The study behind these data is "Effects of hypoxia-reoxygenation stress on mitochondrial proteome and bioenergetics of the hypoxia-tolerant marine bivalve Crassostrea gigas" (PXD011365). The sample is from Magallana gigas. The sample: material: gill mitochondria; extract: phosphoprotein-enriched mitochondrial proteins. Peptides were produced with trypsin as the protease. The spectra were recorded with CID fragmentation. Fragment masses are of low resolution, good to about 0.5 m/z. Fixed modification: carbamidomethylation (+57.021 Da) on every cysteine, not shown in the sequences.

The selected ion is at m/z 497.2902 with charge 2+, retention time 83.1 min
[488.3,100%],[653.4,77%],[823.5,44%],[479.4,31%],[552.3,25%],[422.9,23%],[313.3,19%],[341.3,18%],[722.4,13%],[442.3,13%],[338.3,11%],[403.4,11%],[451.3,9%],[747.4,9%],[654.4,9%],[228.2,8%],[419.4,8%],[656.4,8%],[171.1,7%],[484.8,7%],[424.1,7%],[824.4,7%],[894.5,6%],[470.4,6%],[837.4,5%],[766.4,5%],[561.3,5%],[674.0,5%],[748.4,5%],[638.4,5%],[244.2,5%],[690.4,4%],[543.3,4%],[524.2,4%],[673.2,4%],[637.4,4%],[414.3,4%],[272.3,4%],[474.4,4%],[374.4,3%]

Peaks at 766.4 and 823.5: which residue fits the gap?
A residue mass of 57.0, that of glycine (G), matches the observed gap of 57.1.

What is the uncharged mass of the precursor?
992.566 Da, where the mass equals 2 times (m/z − 1.00728).

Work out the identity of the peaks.
y2 at 338.3, y3 at 451.3, y4 at 552.3, y5 at 653.4, y6 at 766.4, y7 at 823.5, b2 at 171.1, b3 at 228.2, b4 at 341.3, b5 at 442.3, b6 at 543.3, b7 at 656.4, y7-H2O 2+ at 403.4, b7-H2O at 638.4, a4 at 313.3, a5 at 414.3, precursor-H2O 2+ at 488.3, y5 M+1 at 654.4, y7 M+1 at 824.4

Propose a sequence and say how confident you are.
GLGLTTLYR
ID confidence: 0.99

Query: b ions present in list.
b2, b3, b4, b5, b6 and b7.